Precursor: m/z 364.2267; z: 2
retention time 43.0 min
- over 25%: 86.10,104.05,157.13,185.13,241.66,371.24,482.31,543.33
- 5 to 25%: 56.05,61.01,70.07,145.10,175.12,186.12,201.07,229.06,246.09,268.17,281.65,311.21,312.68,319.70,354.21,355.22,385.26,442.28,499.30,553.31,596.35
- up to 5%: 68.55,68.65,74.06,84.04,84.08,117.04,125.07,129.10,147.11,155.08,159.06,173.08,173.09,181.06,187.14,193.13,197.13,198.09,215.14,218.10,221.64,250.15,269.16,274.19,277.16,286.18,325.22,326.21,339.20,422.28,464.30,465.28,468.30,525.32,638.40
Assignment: ALTAPVR
Estimated confidence: confident, 99%
Close rivals: none
Bonds covered: 5 of 6; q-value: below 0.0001; Observed mass: 726.439 Da
Fragment assignments:
imm. P 70.07
imm. T 74.06
imm. L/I 86.10
int. TA-CO 145.10
int. TA-H2O 155.08
a2 157.13
int. TA 173.09
y1 175.12
b2 185.13
int. LT-CO 187.14
int. PV 197.13
int. LT 215.14
y4++ 221.64
b3-H2O 268.17
y2 274.19
b3 286.18
y6-H2O++ 319.70
b4-H2O 339.20
y3-NH3 354.21
precursor-H2O++ 355.22
y3 371.24
y4 442.28
y5-H2O 525.32
y5 543.33
y6-H2O 638.40

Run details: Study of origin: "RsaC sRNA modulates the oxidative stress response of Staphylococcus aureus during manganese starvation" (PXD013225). Organism of origin: Staphylococcus aureus. The sample: material: cytoplasmic proteins; method: label-free nanoLC-MS/MS. Proteins were subjected to digestion with trypsin.